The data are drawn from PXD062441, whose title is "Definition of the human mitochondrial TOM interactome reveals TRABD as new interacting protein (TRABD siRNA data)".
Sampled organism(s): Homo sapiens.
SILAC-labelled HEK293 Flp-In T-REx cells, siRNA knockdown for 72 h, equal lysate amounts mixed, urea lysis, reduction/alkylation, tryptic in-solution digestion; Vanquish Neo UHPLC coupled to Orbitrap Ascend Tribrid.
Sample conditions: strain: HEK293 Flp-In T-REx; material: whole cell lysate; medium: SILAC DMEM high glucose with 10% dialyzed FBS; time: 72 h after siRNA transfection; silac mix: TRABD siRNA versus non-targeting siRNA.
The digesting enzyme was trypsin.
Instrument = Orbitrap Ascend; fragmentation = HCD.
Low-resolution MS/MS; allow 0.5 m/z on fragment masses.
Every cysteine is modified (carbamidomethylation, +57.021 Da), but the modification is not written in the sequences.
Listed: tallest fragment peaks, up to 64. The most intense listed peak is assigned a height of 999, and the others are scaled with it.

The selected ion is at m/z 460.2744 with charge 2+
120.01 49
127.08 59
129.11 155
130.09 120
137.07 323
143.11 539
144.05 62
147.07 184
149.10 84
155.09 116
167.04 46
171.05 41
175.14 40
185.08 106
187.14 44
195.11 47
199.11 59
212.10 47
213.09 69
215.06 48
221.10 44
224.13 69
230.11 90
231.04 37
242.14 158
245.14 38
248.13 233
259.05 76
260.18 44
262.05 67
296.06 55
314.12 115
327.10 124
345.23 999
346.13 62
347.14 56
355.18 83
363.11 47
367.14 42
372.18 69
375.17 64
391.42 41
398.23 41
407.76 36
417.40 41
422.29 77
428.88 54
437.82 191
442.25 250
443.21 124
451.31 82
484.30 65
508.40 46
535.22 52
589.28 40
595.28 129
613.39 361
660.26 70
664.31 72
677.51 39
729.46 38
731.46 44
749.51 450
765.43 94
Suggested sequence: ELGEK[Label:13C(6)15N(2)]LSK[Label:13C(6)15N(2)]
Est. probability: 55%
Lower-ranked matches: other, probability 45%
Peak identities: 137.07 is y1-H2O; 155.09 is y1; 215.06 is a2; 224.13 is y2-H2O; 242.14 is y2; 355.18 is y3; 451.31 is p-H2O^2+; 677.51 is y6; 765.43 is b7